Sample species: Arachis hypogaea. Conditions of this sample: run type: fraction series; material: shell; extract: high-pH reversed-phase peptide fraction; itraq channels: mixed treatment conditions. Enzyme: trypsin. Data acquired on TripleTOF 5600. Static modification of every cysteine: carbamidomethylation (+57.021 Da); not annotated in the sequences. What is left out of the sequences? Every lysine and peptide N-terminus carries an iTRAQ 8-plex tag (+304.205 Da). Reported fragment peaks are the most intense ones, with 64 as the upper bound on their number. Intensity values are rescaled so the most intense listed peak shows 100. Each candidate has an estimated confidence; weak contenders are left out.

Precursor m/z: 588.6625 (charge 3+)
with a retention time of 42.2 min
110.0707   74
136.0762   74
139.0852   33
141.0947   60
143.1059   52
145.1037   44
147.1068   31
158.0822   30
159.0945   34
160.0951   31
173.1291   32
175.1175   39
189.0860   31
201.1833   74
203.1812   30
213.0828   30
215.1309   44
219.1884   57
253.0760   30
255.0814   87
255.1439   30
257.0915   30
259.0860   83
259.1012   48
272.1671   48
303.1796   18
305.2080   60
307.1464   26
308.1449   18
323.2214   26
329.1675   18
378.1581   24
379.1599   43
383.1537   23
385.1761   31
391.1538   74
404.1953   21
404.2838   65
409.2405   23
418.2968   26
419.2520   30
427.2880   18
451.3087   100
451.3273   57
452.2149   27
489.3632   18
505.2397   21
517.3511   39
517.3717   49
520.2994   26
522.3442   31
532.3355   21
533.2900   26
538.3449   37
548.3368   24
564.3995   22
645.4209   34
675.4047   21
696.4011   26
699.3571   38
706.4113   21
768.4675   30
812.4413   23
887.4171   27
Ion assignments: 175.1175: y1, 699.3571: y5, 812.4413: y6, 404.2838: b1, 517.3717: b2, 768.4675: b4, 489.3632: a2, 110.0707: H immonium
Proposed sequence: VLHNIAITEFFR [good]
Formula: C76[13C]7H130N21[15N]O20
Theoretical neutral mass: 1763.0037 Da
Precursor error: -21.5 ppm
Bond coverage: 6 of 11